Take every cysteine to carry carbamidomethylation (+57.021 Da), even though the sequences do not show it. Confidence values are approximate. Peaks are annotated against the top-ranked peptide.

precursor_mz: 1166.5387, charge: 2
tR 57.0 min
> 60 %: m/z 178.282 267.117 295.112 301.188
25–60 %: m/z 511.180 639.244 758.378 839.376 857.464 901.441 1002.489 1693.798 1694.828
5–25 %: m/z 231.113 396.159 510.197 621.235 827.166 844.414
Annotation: 301.188 (y3) | 844.414 (y9) | 901.441 (y10) | 1002.489 (y11) | 1693.798 (y17) | 295.112 (b2) | 396.159 (b3) | 511.180 (b4) | 639.244 (b5) | 231.113 (b2-CH4SO) | 621.235 (b5-H2O) | 267.117 (a2)
Plausible peptides:
1) M[+15.9949]FTDQPGVQFYTGNGLDGSPGK [fairly high]
Mods: oxidation on M1 | Formula: C102H150N26O35S | Calculated monoisotopic mass: 2331.0478 Da | Cleavages seen: 8 of 21 | Observed mass: 2331.063 Da

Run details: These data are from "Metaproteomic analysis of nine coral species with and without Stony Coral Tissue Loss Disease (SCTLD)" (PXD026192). The sample: organism: Diploria labyrinthiformis; material: coral nubbin (tissue with skeleton). Proteolytic enzyme: trypsin. Instrument = Orbitrap Fusion Lumos.